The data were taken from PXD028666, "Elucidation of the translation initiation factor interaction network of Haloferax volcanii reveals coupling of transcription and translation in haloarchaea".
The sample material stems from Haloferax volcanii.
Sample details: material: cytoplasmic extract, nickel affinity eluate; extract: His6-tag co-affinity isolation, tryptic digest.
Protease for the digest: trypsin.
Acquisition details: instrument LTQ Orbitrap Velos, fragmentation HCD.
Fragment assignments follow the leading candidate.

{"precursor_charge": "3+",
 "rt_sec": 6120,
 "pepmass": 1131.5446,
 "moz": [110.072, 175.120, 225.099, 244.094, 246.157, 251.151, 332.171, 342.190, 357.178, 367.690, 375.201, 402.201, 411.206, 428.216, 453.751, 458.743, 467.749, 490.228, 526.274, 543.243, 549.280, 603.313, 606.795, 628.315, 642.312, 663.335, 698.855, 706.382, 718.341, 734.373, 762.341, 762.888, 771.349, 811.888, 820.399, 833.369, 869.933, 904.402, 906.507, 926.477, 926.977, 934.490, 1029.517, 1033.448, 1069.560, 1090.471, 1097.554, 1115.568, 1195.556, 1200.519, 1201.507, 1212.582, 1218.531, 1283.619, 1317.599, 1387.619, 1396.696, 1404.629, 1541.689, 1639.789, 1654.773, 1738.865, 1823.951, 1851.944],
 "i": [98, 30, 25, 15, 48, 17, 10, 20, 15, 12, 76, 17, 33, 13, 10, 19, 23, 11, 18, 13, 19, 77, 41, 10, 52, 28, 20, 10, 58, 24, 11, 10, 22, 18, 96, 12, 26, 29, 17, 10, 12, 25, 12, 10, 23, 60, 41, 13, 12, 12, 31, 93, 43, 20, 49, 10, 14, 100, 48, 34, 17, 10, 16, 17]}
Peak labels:
* 175.120 = y1 +R
* 246.157 = y2 +A
* 375.201 = y3 +E
* 490.228 = y4 +D
* 603.313 = y5 +L
* 718.341 = y6 +D
* 833.369 = y7 +D
* 904.402 = y8 +A
* 1033.448 = y9 +E
* 1090.471 = y10 +G
* 1218.531 = y11 +Q
* 1317.599 = y12 +V
* 1404.629 = y13 +S
* 1541.689 = y14 +H
* 771.349 = y14^2
* 1654.773 = y15 +L
* 342.190 = b3 +RAN
* 526.274 = b5 +PS
* 663.335 = b6 +H
* 332.171 = b6^2
* 734.373 = b7 +A
* 367.690 = b7^2
* 411.206 = b8^2 +S
* 934.490 = b9 +L
* 467.749 = b9^2
* 1097.554 = b10 +Y
* 549.280 = b10^2
* 1212.582 = b11 +N[Deamidated]
* 606.795 = b11^2
* 1283.619 = b12 +A
* 642.312 = b12^2
* 1396.696 = b13 +L
* 698.855 = b13^2
* 762.888 = b14^2 +Q
* 1639.789 = b15 +D
* 820.399 = b15^2
* 1738.865 = b16 +V
* 869.933 = b16^2
* 1851.944 = b17 +L
* 926.477 = b17^2
* 1200.519 = y11-18
* 1201.507 = y11-17
* 762.341 = y14-18^2
* 402.201 = b8-18^2
* 458.743 = b9-18^2
* 1195.556 = b11-17
* 811.888 = b15-17^2
* 1029.517 = b19-18^2
* 706.382 = a7
* 1069.560 = a10
* 1823.951 = a17
* 225.099 = int SH
* 244.094 = int QD
* 251.151 = int LH
* 357.178 = int LQD
* 428.216 = int N[Deamidated]ALQ
* 110.072 = imm. H
* 926.977 = b17^2 iso1
Putative peptide: RANPSHASLYN[Deamidated]ALQDVLHSVQGEADDLDEAR [near certain]
Mods: deamidation on N11
Calculated monoisotopic mass: 3391.6029 Da
Explained intensity: 96%
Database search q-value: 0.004
Observed mass: 3391.612 Da
Order not shown by the fragments: R1-N3, P4-S5